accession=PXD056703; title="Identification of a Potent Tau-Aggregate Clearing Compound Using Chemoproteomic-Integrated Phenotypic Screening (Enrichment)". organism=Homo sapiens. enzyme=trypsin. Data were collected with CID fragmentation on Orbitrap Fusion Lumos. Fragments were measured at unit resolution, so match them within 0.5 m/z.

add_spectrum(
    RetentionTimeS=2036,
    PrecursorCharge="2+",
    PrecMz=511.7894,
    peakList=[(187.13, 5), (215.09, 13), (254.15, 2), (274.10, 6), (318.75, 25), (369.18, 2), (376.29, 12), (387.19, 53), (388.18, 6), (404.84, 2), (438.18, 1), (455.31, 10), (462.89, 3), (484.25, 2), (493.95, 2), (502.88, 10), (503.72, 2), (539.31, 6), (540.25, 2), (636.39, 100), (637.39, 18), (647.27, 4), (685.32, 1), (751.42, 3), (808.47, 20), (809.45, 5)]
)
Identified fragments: y1 376.29, y2 539.31, y3 636.39, y4 751.42, y5 808.47, y6^2 455.31, b2 215.09, b4 387.19, b5 484.25, b6 647.27, b3-18 254.15, b4-18 369.18, a2 187.13, precursor-18^2 502.88, b4 M+1 388.18, y2 M+1 540.25, y3 M+1 637.39, y5 M+1 809.45
Best hit: ITGDPYK[TMT6plex]
Estimated confidence: high, 99%
Alternatives: nothing close
Monoisotopic mass: 1021.5647 Da | Mass error: -0.4 ppm | Share of listed intensity explained: 87% | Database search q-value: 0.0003 | Protein: Far upstream element-binding protein 1 (FUBP1, Q96AE4) | Residues: 237-243 | Organism: Homo sapiens | Measured neutral mass: 1021.564 Da | Order not shown by the fragments: none